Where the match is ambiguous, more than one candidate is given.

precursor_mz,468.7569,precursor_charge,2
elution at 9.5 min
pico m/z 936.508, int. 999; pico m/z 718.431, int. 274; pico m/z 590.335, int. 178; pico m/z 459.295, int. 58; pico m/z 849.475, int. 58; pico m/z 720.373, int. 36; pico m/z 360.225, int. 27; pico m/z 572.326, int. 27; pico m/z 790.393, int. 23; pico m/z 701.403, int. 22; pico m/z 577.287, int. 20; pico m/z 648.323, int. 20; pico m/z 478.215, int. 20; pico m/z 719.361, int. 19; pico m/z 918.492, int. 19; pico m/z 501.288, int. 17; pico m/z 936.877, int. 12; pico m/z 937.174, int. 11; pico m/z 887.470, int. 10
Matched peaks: 360.225 (y4); 459.295 (y5); 478.215 (b4); 577.287 (b5); 590.335 (y6); 648.323 (b6); 701.403 (y7-17); 718.431 (y7); 719.361 (b7); 790.393 (b8); 849.475 (y8); 936.508 (precursor)
Ranked matches:
* SMKMVAAAK: 0.99
Modifications: none
Share of listed intensity explained: 93%
Cleavages seen: 8 of 8
Protein: ATP synthase F(1) complex subunit gamma, mitochondrial (ATP5F1C, P36542)
Location: 47-55
Precursor neutral mass: 935.499 Da
Residues the ladder does not order: none

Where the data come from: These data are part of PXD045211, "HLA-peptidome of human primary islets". Species sampled: Homo sapiens. Recorded for this sample: material: pancreatic islets; clinical group: non-diabetic donor; treatment: none (untreated); extract: HLA class I-bound peptides (W6/32 immunoprecipitation). There was no protease digestion in this experiment. Instrument | timsTOF SCP.